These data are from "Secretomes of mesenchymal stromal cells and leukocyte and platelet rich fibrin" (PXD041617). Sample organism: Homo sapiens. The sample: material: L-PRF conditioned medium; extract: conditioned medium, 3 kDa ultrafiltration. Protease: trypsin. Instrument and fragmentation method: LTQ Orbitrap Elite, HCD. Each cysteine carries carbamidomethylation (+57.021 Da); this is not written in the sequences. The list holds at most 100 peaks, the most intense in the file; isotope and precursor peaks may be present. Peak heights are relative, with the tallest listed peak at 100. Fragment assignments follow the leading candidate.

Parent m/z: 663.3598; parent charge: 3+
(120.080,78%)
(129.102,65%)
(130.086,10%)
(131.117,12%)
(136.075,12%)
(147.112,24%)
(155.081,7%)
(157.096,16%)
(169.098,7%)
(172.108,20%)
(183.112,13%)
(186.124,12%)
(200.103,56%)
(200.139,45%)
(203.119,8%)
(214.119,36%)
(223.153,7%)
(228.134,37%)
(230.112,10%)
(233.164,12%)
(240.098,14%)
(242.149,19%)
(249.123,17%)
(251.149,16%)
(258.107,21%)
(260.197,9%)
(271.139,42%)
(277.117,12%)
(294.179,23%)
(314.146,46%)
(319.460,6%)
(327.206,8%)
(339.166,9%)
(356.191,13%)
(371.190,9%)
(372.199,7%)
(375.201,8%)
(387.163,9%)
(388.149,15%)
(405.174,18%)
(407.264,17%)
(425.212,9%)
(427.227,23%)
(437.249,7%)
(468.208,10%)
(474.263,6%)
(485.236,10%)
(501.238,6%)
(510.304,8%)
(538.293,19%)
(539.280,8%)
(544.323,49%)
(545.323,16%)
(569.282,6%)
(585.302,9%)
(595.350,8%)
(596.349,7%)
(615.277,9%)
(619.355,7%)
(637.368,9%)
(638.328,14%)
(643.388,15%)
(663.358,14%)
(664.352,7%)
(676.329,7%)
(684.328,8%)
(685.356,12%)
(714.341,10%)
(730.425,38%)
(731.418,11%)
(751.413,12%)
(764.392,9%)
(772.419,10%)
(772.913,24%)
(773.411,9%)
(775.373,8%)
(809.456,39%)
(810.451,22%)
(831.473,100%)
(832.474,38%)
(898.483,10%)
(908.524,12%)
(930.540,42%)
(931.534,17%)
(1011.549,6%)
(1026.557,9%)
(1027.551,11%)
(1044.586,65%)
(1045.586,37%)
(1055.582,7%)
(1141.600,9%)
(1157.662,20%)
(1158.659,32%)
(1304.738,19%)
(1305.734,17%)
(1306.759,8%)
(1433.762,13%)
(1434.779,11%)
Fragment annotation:
147.112: y1 +K
294.179: y2 +F
407.264: y3 +L
544.323: y4 +H
643.388: y5 +V
730.425: y6 +S
831.473: y7 +T
930.540: y8 +V
1044.586: y9 +N
1157.662: y10 +L
1304.738: y11 +F
1433.762: y12 +E
200.103: b2 +[Carbamyl]-GV
314.146: b3 +N
427.227: b4 +L
684.328: b6 +QE
129.102: y1-H2O
130.086: y1-NH3
1026.557: y9-H2O
1027.551: y9-NH3
772.419: y13-H2O 2+
772.913: y13-NH3 2+
172.108: a2
663.358: precursor 3+
186.124: int(VN-CO)
200.139: int(NL-CO)
214.119: int(VN)
223.153: int(HL-CO)
228.134: int(NL)
230.112: int(QE-CO)
240.098: int(QE-H2O)
242.149: int(LQ)
249.123: int(EF-CO)
251.149: int(HL)
258.107: int(QE)
277.117: int(EF)
356.191: int(NLQ)
371.190: int(LQE)
375.201: int(FLN)
387.163: int(QEF-H2O)
405.174: int(QEF)
425.212: int(TSVH)
437.249: int(SVHL)
485.236: int(NLQE)
120.080: Imm-F
545.323: y4 iso1
773.411: y13-NH3 2+ iso1
832.474: y7 iso1
1045.586: y9 iso1
1305.734: y11 iso1
Top candidate: [Carbamyl]-GVNLQEFLNVTSVHLFK
Match probability: 85%
Mods: carbamylation on the N-terminus | Calculated mass: 1987.0527 Da | Mass error: +2.4 ppm | Share of listed intensity explained: 69% | Protein match: Coagulation factor XIII A chain (F13A1, P00488) | Species: Homo sapiens | Order not shown by the fragments: G1-V2